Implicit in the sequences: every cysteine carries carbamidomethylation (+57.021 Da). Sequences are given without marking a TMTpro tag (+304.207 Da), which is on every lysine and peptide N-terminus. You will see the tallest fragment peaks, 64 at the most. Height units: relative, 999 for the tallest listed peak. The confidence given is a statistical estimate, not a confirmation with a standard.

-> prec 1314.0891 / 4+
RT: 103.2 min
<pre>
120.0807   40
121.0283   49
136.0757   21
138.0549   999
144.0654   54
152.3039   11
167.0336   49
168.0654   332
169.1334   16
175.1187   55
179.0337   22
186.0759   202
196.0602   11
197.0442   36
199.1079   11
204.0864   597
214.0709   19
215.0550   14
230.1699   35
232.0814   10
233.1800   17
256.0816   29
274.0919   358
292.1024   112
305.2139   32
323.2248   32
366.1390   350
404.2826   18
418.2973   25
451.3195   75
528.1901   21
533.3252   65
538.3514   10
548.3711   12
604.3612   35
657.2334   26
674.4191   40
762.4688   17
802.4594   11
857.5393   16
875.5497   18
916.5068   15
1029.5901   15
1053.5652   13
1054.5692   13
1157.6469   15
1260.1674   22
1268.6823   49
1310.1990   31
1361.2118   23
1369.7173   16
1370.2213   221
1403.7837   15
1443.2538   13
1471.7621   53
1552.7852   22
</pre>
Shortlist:
#1 LDAPTNLQFVN[Glycan:HexNAc5Hex6Fuc1NeuAc2]ETDSTVLVR as its M+1 isotope (0.90)
Mods: an N-glycan of composition HexNAc5Hex6Fuc1NeuAc2 on N11 | Molecular formula: C209[13C]7H352N34[15N]2O112 | Monoisotopic mass: 5251.3131 Da | Matched intensity: 85% | Backbone bonds with an ion: 10 of 19 | Source protein: Fibronectin (FN1, P02751) | Neutral mass: 5252.327 Da (M+1 peak) | Order not fixed by the main ion series: P4-T5, F9-V10, N11-D14, S15-V19
Peak labels: 120.0807 (F immonium); 138.0549 (oxonium HexNAc fragment); 144.0654 (oxonium HexNAc fragment); 168.0654 (oxonium HexNAc-2H2O); 175.1187 (y1); 186.0759 (oxonium HexNAc-H2O); 199.1079 (internal PT); 204.0864 (oxonium HexNAc); 274.0919 (oxonium NeuAc-H2O); 292.1024 (oxonium NeuAc); 305.2139 (cleaved tag); 366.1390 (oxonium HexHexNAc); 418.2973 (b1); 528.1901 (oxonium Hex2HexNAc); 533.3252 (b2); 604.3612 (b3); 657.2334 (oxonium HexHexNAcNeuAc); 674.4191 (y6); 802.4594 (b5); 916.5068 (b6); 1029.5901 (b7); 1157.6469 (b8); 1268.6823 (Y0 2+); 1370.2213 (Y1 2+); 1403.7837 (b10); 1443.2538 (Y1+Fuc 2+); 1471.7621 (Y2 2+); 1552.7852 (Y3 2+)

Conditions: Sample source (organism): Homo sapiens. The proteins underwent trypsin digestion. Spectra were acquired by HCD fragmentation; the instrument was Orbitrap Exploris 480.